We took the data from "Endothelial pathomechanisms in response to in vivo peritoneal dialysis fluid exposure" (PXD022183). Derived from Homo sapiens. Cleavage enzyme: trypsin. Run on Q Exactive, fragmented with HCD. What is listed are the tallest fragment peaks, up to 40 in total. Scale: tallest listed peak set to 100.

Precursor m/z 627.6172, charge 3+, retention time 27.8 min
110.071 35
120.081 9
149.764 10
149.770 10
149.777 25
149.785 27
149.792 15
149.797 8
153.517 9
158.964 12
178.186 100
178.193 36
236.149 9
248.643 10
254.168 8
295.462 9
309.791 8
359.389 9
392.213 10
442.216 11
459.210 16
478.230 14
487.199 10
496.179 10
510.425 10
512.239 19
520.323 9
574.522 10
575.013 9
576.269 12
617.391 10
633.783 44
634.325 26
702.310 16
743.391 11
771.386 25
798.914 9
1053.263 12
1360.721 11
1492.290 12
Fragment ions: 478.230 is y4 | 487.199 is y8(2+) | 634.325 is b4 | 771.386 is b5 +H | 512.239 is b7(2+) +HD | 576.269 is b8(2+) +Q | 633.783 is b9(2+) +D | 702.310 is b10(2+) +H | 743.391 is a5 | 496.179 is internal HDQD | 110.071 is Imm-H | 120.081 is Imm-F
Hits: {"[TMT6plex]-TDTSHHDQDHPTFN": 0.99}
Mods: a TMT 6/10/11-plex tag on the N-terminus; Elemental formula: C76[13C]4H114N23[15N]O29; Calculated mass: 1879.8288 Da; Precursor mass error: +0.5 ppm; Share of listed intensity explained: 35%; Protein's organism: Homo sapiens; Neutral mass: 1879.830 Da; Cleavage: one end was not made by the enzyme